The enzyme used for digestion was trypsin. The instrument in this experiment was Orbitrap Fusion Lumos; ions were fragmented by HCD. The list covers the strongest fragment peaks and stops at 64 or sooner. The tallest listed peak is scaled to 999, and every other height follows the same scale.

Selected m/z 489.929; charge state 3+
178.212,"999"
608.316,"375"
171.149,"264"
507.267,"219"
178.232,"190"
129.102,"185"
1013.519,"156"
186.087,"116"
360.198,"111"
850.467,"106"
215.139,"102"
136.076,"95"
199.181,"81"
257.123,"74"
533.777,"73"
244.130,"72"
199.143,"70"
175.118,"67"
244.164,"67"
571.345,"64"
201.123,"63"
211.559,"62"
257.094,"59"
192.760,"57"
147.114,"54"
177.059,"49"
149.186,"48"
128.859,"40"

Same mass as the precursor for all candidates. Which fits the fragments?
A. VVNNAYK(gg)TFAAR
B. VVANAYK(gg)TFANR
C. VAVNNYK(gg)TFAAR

B (VVANAYK(gg)TFANR). Matched b and y ions: 2 for A, 7 for B and 1 for C.

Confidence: confident
Ion assignments: 608.316 is y5, 171.149 is a2, 507.267 is y4, 1013.519 is y7, 360.198 is y3, 850.467 is y6, 136.076 is imm. Y, 257.123 is int(ANA), 533.777 is y8-H2O^2+, 199.143 is b2, 175.118 is y1